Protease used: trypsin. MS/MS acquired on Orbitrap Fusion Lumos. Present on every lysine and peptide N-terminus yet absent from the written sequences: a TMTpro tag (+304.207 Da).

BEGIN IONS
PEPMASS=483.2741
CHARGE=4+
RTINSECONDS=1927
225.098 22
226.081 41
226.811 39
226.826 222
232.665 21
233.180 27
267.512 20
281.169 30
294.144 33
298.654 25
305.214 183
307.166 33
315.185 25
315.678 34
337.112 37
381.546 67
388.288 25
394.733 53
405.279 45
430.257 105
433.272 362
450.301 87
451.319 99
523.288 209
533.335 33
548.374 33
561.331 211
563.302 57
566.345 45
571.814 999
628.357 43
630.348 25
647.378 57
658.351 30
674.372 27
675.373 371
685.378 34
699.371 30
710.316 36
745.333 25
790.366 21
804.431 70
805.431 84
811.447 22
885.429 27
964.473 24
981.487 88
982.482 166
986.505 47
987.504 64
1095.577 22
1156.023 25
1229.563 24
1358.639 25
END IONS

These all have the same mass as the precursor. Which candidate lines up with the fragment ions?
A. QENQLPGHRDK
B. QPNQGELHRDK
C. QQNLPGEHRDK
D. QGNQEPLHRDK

Answer: C, QQNLPGEHRDK.

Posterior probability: 0.99
Annotation:
m/z 451.319: y1
m/z 566.345: y2
m/z 430.257: y4 2+
m/z 523.288: y6 2+
m/z 571.814: y7 2+
m/z 381.546: y7 3+
m/z 628.357: y8 2+
m/z 685.378: y9 2+
m/z 433.272: b1
m/z 561.331: b2
m/z 675.373: b3
m/z 563.302: y7-NH3 2+
m/z 658.351: b3-NH3
m/z 405.279: a1
m/z 533.335: a2
m/z 647.378: a3
m/z 305.214: whole tag